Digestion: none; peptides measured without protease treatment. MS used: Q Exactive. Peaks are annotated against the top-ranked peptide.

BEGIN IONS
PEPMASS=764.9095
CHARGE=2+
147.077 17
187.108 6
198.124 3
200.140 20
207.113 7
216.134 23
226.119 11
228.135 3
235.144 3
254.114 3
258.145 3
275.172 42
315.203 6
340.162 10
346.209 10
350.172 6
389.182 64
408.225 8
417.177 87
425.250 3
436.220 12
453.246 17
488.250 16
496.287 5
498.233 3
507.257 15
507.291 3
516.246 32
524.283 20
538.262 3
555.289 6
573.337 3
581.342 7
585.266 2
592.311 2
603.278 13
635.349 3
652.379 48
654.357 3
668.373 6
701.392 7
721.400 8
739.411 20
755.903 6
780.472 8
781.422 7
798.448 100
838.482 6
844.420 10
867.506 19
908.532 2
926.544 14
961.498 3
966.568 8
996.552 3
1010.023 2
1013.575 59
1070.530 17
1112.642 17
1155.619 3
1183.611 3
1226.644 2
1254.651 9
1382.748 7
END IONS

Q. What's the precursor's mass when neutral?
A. First m/z − 1.00728, then × 2: 1527.804 Da.

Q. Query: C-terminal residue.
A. The residue is glutamine (Q).

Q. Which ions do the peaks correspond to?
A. 147.077 [y1], 275.172 [y2], 346.209 [y3], 573.337 [y5], 701.392 [y7], 798.448 [y8], 926.544 [y9], 1013.575 [y10], 507.291 [y10++], 1112.642 [y11], 254.114 [b3], 417.177 [b4], 516.246 [b5], 603.278 [b6], 1070.530 [b11], 1183.611 [b12], 592.311 [b12++], 1254.651 [b13], 1382.748 [b14], 258.145 [y2-NH3], 781.422 [y8-NH3], 996.552 [y10-NH3], 498.233 [b5-H2O], 585.266 [b6-H2O], 226.119 [a3], 389.182 [a4], 488.250 [a5], 1155.619 [a12], 755.903 [precursor-H2O++], 187.108 [internal-VS], 198.124 [internal-SK-H2O], 200.140 [internal-AK], 216.134 [internal-SK], 228.135 [internal-NL], 315.203 [internal-VSK], 340.162 [internal-PGAN], 350.172 [internal-YVS], 453.246 [internal-PGANL], 524.283 [internal-PGANLA]

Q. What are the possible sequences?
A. [Gln->pyro-Glu]-QAAYVSKPGANLAKQ
Conf.: 0.99